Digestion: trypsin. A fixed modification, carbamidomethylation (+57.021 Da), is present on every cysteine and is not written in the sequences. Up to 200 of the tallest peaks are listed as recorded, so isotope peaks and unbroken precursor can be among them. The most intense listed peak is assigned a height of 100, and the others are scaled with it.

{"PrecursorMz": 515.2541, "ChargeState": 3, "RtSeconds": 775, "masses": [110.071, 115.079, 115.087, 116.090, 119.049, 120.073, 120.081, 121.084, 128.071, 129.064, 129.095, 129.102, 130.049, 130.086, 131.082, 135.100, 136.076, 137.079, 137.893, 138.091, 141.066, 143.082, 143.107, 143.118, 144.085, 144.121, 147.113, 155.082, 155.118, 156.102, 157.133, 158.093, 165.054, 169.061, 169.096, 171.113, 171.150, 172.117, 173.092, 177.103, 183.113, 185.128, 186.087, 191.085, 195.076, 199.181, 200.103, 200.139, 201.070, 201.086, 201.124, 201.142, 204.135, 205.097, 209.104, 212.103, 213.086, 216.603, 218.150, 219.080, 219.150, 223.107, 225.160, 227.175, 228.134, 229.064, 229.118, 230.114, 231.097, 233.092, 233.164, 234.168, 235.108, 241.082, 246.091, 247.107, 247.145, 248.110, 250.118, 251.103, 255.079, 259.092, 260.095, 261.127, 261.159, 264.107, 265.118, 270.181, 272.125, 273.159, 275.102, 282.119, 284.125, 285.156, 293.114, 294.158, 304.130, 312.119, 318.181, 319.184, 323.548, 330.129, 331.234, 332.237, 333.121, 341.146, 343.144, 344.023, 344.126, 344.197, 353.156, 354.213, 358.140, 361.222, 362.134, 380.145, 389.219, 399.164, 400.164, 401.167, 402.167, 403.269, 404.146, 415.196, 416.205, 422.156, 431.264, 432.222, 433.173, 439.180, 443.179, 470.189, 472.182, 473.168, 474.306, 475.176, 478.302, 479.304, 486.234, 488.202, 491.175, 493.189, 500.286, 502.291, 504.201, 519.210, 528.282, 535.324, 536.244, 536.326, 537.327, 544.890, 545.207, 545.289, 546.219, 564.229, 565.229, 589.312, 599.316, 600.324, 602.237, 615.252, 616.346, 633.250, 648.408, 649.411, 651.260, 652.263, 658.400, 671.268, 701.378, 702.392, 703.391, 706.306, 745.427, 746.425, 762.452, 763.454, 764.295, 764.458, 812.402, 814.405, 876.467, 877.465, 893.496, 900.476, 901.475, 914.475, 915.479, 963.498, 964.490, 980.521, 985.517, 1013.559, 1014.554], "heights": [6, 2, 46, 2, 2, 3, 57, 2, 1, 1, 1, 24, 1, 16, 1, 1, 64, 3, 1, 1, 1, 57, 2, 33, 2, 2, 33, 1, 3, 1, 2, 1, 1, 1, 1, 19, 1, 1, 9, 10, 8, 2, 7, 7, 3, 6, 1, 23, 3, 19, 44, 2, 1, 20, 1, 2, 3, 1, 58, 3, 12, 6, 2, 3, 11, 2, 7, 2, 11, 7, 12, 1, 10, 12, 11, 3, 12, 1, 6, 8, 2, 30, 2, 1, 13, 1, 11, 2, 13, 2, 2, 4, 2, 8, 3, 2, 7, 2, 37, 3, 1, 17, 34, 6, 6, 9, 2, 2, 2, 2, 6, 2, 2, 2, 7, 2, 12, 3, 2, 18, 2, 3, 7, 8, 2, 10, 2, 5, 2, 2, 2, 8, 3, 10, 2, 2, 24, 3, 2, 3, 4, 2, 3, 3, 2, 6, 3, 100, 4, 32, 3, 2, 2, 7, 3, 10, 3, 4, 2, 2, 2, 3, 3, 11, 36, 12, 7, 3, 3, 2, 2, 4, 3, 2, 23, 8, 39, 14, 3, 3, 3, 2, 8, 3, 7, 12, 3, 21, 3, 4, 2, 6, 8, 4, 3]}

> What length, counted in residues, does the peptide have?
14 residues in total.

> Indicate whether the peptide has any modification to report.
None.

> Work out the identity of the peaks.
y1+	147.113
y2+	218.150
y3+	331.234
y4+	478.302
y5+	535.324
y6+	648.408
y7+	762.452
y8+	893.496
y9+	980.521
b2+	143.082
b3+	272.125
b4+	401.167
b5+	564.229
b6+	651.260
y1-H2O+	129.102
y1-NH3+	130.086
y2-H2O+	200.139
y2-NH3+	201.124
y7-NH3+	745.427
y8-NH3+	876.467
y9-NH3+	963.498
b5-H2O+	546.219
b6-H2O+	633.250
b7-H2O+	764.295
a2+	115.087
int(LG-CO)	143.118
int(LA-CO)	157.133
int(LG)	171.113
int(AE-CO)	173.092
int(GF-CO)	177.103
int(LA)	185.128
int(SM-CO)	191.085
int(SM-H2O)	201.070
int(AE)	201.086
int(GF)	205.097
int(SM)	219.080
int(YS-CO)	223.107
int(NL)	228.134
int(EE-CO)	231.097
int(YS-H2O)	233.092
int(FL-CO)	233.164
int(EE-H2O)	241.082
int(MN)	246.091
int(YS)	251.103
int(EE)	259.092
int(FL)	261.159
int(EY-CO)	265.118
int(EY-H2O)	275.102
int(NLG)	285.156
int(EY)	293.114
int(AEE-H2O)	312.119
int(LGF)	318.181
int(AEE)	330.129
int(SMN)	333.121
int(EYS-H2O)	362.134
int(EYS)	380.145
int(GFLA)	389.219
int(EEY-H2O)	404.146
int(EEY)	422.156
int(LGFL)	431.264
int(NLGF)	432.222
imm. F	120.081
imm. Y	136.076
a2+ 13C	116.090
imm. F 13C	121.084
imm. Y 13C	137.079
b2+ 13C	144.085
int(LG-CO) 13C	144.121
int(LG) 13C	172.117
int(FL-CO) 13C	234.168
int(EE) 13C	260.095
int(LGF) 13C	319.184
y3+ 13C	332.237
b4+ 13C	402.167
y4+ 13C	479.304
y5+ 13C	536.326
y5+ 13C2	537.327
b5+ 13C	565.229
y6+ 13C	649.411
b6+ 13C	652.263
y7-NH3+ 13C	746.425
y7+ 13C	763.454
y7+ 13C2	764.458
y8-NH3+ 13C	877.465

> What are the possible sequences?
AAEEYSMNLGFLAK (99%)